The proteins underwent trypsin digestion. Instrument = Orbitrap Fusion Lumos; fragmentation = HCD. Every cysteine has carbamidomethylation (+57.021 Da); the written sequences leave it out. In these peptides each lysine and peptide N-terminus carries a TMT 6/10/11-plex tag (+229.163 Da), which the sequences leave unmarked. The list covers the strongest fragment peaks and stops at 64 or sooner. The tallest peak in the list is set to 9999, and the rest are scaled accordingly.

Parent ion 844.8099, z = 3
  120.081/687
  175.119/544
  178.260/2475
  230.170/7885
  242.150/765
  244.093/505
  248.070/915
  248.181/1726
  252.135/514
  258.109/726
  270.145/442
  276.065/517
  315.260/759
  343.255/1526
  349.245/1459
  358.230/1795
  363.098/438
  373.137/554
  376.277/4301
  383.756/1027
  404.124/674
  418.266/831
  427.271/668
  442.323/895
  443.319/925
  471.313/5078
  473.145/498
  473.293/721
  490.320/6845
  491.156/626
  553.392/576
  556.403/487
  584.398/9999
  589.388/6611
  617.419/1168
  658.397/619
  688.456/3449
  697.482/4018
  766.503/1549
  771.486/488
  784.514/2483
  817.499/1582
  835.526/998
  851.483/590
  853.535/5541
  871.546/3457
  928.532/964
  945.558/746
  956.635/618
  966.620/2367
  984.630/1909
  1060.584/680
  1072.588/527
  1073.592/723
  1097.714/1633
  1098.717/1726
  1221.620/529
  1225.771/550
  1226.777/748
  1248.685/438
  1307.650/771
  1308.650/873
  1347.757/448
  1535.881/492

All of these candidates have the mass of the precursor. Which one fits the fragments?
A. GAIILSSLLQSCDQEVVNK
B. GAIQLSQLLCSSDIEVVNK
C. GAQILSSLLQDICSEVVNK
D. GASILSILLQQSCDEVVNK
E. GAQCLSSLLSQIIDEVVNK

Option A, GAIILSSLLQSCDQEVVNK.

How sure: 0.99
Fragment assignments: 230.170 tag ion; 242.150 int(LQ); 244.093 int(DQ); 248.070 int(SC); 258.109 int(QE); 276.065 int(CD); 358.230 b2; 363.098 int(SCD); 373.137 int(DQE); 376.277 y1; 404.124 int(CDQ); 443.319 a3; 471.313 b3; 473.293 y2-NH3; 490.320 y2; 491.156 int(QSCD); 556.403 a4; 584.398 b4; 589.388 y3; 688.456 y4; 697.482 b5; 766.503 b6-H2O; 784.514 b6; 817.499 y5; 853.535 b7-H2O; 871.546 b7; 928.532 y6-NH3; 945.558 y6; 956.635 a8; 966.620 b8-H2O; 984.630 b8; 1060.584 y7; 1097.714 b9; 1098.717 b9 isotope; 1225.771 b10; 1226.777 b10 isotope; 1307.650 y9; 1308.650 y9 isotope
Probable co-eluting peptide: LVSELWDAGIK/2 at m/z 845.00, with 442.323 b2; 617.419 y4; 658.397 b4; 771.486 b5; 1072.588 b7